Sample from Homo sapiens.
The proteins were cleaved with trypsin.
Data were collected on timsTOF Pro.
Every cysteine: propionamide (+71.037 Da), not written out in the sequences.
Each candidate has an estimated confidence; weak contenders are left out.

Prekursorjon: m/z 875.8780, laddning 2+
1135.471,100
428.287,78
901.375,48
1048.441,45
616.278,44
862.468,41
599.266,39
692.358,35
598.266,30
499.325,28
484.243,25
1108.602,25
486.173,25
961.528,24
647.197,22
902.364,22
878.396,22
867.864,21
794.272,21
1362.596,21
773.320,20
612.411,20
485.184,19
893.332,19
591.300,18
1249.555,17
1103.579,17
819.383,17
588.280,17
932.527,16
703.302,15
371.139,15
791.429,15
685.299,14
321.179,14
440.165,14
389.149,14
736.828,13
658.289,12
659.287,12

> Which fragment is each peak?
| m/z | ion |
|---|---|
| 321.179 | y3 |
| 371.139 | b3-H2O |
| 389.149 | b3 |
| 484.243 | y4 |
| 485.184 | b4-H2O |
| 486.173 | b4-NH3 |
| 588.280 | a5 |
| 598.266 | b5-H2O |
| 616.278 | b5 |
| 658.289 | y5 |
| 685.299 | b6-H2O |
| 703.302 | b6 |
| 736.828 | y12-H2O++ |
| 773.320 | y6 |
| 901.375 | y7 |
| 1048.441 | y8 |
| 1135.471 | y9 |
| 1362.596 | y11 |

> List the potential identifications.
EMQNLSFQDCYSSK [0.99]

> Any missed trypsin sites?
No missed sites.